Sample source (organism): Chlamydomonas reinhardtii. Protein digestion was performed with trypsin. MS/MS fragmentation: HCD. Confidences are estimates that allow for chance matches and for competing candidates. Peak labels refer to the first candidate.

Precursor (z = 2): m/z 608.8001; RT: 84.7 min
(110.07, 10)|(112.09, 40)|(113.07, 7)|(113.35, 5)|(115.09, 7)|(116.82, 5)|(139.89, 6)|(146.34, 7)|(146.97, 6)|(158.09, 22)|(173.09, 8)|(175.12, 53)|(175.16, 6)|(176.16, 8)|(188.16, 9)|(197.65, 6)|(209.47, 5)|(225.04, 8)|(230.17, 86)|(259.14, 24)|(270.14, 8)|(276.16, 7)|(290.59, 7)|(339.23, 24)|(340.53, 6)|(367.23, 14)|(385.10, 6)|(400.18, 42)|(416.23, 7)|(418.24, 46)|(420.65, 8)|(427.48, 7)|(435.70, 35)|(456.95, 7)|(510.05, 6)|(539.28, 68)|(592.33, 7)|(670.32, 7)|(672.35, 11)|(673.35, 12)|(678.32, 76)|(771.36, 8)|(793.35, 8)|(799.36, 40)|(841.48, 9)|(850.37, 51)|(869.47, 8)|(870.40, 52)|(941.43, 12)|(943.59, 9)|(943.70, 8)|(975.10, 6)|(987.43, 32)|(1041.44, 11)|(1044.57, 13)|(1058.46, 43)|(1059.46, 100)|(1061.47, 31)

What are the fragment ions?
- immonium H, 110.07
- immonium R-NH3, 112.09
- y1-NH3, 158.09
- AT internal, 173.09
- y1, 175.12
- whole tag, 230.17
- y2-NH3, 259.14
- y2, 276.16
- a1, 339.23
- b1, 367.23
- b5²⁺, 400.18
- y4, 418.24
- b6²⁺, 435.70
- b3, 539.28
- b4, 670.32
- y6, 678.32
- a5, 771.36
- y7, 793.35
- b5, 799.36
- y8, 850.37
- b6, 870.40
- b7, 941.43

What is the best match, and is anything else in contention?
[TMT6plex]-HGDMEAATR
Estimated probability: 99%

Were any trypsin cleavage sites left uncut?
Zero missed sites.